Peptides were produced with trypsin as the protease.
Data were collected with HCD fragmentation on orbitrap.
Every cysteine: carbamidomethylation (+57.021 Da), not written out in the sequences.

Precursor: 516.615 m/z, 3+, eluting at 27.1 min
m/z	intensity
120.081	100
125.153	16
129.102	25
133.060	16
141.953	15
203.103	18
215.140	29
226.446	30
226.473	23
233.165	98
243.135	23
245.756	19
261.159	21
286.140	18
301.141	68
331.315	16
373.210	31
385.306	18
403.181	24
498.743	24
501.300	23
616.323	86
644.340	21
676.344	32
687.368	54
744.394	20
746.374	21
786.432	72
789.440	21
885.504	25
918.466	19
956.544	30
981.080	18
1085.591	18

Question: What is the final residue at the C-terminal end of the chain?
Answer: Lysine, K.

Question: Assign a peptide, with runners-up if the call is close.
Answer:
* FLTTEAVVADKPEK	0.99

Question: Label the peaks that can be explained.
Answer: [(120.08, "imm. F"), (129.10, "y1-18"), (203.10, "internal TT"), (215.14, "internal LT"), (233.17, "a2"), (261.16, "b2"), (286.14, "internal VAD"), (373.21, "y3"), (403.18, "internal TTEA"), (501.30, "y4"), (616.32, "y5"), (644.34, "y12^2"), (687.37, "y6"), (744.39, "b7-18"), (786.43, "y7"), (885.50, "y8"), (956.54, "y9"), (1085.59, "y10")]

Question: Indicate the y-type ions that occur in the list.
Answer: y3, y4, y5, y6, y7, y8, y9, y10 and y12.